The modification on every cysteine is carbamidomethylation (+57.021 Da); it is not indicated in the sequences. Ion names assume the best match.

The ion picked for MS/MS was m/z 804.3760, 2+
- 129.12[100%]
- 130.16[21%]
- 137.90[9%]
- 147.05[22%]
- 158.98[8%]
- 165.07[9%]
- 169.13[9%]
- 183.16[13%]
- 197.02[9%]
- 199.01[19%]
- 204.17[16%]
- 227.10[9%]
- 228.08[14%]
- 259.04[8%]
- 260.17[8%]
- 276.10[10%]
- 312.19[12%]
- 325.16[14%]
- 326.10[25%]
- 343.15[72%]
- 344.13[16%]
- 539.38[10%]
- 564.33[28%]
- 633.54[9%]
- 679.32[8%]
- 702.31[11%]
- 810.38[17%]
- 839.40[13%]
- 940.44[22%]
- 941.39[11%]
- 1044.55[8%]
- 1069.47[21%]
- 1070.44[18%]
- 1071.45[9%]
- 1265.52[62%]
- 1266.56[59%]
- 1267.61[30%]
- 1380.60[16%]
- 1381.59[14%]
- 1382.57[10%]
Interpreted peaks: 129.12 is y1-H2O, 147.05 is y1, 228.08 is b2, 260.17 is y2, 325.16 is b3-H2O, 326.10 is b3-NH3, 343.15 is b3, 539.38 is b5, 564.33 is y5, 633.54 is y11++, 679.32 is y6, 839.40 is y7, 940.44 is y8, 941.39 is y8 M+1, 1044.55 is b9, 1069.47 is y9, 1070.44 is y9 M+1, 1265.52 is y11, 1266.56 is y11 M+1, 1380.60 is y12, 1381.59 is y12 M+1
Match: KVDPVETCDCGSIK, probability 0.99
PTMs: only the fixed ones | Chemical formula: C65H110N18O25S2 | Calculated monoisotopic mass: 1606.7331 Da | Intensity explained: 69% | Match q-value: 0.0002 | Protein match: Disintegrin and metalloproteinase domain-containing protein 20-like (A0A8D1S335) | Location: 418-431 | Organism: Sus scrofa | Measured neutral mass: 1606.737 Da

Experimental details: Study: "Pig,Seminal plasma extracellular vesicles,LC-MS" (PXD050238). The origin of the sample is Sus scrofa domesticus. The sample: strain: Yorkshire; material: seminal plasma extracellular vesicles; extract: ultracentrifugation-isolated vesicles, urea lysis, FASP trypsin digest. Proteolysis: trypsin. Precursors were fragmented using HCD; instrument: Orbitrap Fusion. MS2 resolution: low (0.5 m/z tolerance).